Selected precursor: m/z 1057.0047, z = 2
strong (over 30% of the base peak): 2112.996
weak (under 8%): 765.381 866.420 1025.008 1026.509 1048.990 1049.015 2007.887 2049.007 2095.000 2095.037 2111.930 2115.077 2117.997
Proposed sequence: AQMDADM[Oxidation]KNILTPEQYTK
Match confidence: long shot
Runners-up: AQM[Oxidation]DADMKNILTPEQYTK - long shot
Same sequence; the site is what is uncertain.
Neutral mass: 2111.995 Da
Fragment matches for the leading candidate: y6 765.381, y7 866.420, precursor-CH4SO++ 1025.008, precursor 2112.996

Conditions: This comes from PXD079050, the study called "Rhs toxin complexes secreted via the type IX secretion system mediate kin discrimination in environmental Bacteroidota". Source species: Chryseobacterium nematophagum. Sample details: material: culture supernatant (secreted proteins); genotype: wild type; time: overnight culture; extract: TCA precipitation. The digest was prepared with trypsin. Data acquired on timsTOF HT.